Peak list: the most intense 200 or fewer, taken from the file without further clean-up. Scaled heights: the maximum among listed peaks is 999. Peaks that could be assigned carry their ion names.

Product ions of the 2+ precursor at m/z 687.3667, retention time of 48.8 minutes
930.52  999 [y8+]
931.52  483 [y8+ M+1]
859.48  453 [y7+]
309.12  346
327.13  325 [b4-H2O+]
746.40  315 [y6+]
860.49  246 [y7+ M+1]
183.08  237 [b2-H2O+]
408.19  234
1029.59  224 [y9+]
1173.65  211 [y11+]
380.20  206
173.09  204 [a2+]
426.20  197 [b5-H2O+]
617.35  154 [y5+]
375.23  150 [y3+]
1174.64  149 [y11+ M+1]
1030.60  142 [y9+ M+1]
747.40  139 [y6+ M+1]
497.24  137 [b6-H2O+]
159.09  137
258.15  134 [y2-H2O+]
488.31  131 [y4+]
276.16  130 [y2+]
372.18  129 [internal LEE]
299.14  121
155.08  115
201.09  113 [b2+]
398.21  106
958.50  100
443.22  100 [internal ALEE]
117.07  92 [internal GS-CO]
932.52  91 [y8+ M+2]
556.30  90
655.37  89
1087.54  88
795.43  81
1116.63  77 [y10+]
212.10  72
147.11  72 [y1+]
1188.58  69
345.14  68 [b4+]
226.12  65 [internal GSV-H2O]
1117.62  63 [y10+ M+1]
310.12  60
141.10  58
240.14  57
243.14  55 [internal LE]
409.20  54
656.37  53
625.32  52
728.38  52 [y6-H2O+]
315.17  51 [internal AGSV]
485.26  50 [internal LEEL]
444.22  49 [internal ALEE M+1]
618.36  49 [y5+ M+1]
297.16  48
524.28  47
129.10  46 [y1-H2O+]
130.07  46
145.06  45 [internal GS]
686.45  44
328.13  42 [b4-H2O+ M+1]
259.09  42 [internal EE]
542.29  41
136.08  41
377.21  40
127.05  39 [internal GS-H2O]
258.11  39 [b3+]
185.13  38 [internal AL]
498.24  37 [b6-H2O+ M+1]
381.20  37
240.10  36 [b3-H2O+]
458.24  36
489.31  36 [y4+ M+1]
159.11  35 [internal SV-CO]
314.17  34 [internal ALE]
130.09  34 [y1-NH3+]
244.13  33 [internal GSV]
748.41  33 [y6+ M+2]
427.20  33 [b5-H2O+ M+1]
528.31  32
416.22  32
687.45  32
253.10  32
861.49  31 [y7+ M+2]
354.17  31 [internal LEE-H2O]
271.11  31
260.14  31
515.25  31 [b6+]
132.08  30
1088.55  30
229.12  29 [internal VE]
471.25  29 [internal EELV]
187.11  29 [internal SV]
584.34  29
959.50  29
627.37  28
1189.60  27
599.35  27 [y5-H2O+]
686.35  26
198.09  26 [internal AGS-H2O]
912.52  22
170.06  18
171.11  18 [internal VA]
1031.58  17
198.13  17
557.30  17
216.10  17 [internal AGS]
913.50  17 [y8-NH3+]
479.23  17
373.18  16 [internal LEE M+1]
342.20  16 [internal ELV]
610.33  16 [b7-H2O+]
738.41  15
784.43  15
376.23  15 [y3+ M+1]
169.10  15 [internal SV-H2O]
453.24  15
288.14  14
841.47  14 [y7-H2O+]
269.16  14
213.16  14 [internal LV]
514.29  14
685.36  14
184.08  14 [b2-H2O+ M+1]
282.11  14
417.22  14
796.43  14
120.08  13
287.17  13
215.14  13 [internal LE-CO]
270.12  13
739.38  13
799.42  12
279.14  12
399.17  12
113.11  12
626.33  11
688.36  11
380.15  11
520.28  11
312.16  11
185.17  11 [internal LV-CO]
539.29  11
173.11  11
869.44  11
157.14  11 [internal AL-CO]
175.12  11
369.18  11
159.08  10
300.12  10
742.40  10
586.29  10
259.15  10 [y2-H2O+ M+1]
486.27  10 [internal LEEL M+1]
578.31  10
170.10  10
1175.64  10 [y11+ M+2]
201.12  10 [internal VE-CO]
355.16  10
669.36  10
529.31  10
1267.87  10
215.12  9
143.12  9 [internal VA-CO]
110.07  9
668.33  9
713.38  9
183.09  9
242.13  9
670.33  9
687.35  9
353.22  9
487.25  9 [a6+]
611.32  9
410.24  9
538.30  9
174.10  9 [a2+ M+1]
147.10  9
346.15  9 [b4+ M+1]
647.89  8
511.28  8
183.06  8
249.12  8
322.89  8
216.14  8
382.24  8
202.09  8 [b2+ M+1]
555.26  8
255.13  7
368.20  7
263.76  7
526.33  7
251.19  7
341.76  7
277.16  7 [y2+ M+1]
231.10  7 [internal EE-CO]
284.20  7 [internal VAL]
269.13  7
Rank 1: EAGSVALEELVEK (almost certain)
Modified residues: none; Molecular formula: C59H100N14O23; Precursor error: +7.5 ppm; Backbone bonds with an ion: 11 of 12; Source protein: Beta-Ala-His dipeptidase (CNDP1, Q96KN2); Residues: 200-212; Species: Homo sapiens; Neutral mass: 1372.719 Da; Order not fixed by the main ion series: E1-A2

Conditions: Derived from Homo sapiens. Fragmentation type: HCD.